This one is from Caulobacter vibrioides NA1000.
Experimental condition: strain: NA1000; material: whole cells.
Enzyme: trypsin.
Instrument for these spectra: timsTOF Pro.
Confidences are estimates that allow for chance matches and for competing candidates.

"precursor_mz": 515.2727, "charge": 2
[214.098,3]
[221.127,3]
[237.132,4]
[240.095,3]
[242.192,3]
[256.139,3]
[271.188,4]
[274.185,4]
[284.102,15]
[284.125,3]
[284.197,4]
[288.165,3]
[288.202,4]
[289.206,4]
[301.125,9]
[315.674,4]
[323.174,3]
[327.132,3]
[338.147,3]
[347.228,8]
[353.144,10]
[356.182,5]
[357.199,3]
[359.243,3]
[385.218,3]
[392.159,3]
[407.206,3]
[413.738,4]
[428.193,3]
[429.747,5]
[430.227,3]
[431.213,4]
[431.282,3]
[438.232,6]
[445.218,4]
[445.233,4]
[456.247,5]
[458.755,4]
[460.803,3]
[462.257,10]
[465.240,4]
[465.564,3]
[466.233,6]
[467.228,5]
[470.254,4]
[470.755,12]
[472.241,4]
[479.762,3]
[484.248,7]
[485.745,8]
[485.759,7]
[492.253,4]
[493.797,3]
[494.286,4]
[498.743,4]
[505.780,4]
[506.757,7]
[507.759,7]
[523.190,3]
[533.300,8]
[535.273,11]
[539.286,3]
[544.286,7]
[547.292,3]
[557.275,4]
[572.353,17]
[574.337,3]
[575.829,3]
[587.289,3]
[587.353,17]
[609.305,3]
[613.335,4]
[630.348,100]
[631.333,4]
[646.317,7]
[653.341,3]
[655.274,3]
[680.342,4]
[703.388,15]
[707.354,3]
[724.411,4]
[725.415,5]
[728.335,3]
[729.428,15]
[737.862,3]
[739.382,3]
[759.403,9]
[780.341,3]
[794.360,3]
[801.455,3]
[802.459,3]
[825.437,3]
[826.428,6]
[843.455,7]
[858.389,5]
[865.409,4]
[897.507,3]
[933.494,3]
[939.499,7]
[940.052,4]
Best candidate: WNVPADSLK - 99%
Theoretical neutral mass: 1028.5291 Da
Precursor mass error: +1.7 ppm
Explained intensity: 34%
Cleavages seen: 6 of 8
Organism: Caulobacter vibrioides
Precursor neutral mass: 1028.531 Da
Order not fixed by the main ion series: S7-K9
Labelled peaks:
284.102  b2-NH3+
284.125  int PAD
301.125  b2+
315.674  y6++
347.228  y3+
445.233  y4-NH3+
462.257  y4+
506.757  prec-NH3++
533.300  y5+
630.348  y6+
729.428  y7+
825.437  y8-H2O+
826.428  y8-NH3+
843.455  y8+
865.409  b8-H2O+